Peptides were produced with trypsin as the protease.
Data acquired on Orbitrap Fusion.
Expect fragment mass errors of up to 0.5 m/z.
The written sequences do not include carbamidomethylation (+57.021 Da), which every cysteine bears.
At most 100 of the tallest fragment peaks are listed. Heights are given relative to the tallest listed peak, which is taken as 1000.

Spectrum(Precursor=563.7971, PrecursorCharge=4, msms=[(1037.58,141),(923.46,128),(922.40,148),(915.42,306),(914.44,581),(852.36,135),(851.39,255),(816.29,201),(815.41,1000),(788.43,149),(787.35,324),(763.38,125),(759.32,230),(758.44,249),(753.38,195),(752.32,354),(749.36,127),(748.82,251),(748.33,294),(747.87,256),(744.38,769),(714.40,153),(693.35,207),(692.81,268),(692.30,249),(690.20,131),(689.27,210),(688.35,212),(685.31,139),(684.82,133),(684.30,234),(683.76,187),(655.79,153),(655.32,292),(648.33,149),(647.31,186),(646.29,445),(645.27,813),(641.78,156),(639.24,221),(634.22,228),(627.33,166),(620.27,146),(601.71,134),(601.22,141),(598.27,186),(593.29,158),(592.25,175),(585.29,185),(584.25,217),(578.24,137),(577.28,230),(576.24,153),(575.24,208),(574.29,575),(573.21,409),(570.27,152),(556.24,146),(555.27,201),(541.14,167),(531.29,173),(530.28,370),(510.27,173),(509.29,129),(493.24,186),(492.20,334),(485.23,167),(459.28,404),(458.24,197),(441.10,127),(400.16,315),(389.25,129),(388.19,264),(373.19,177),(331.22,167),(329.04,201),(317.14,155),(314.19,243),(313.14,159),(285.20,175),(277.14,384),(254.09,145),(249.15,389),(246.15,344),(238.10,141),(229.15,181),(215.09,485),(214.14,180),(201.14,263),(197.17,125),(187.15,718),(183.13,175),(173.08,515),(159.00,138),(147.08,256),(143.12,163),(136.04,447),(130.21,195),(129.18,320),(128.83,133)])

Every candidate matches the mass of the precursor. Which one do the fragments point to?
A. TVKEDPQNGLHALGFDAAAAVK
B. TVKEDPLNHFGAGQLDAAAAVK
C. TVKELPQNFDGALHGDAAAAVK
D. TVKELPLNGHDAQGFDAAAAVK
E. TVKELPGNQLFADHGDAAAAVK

The answer is B, TVKEDPLNHFGAGQLDAAAAVK.

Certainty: high, 99%
Ions assigned:
147.08,y1
173.08,a2
201.14,b2
229.15,y2-NH3
246.15,y2
317.14,y3
388.19,y4
458.24,b4
459.28,y5
530.28,y6
531.29,y6 iso1
555.27,b5-H2O
573.21,b5
627.33,y7-H2O
645.27,y7
646.29,y7 iso1
655.32,b12 2+
683.76,b13 2+
747.87,b14 2+
758.44,y8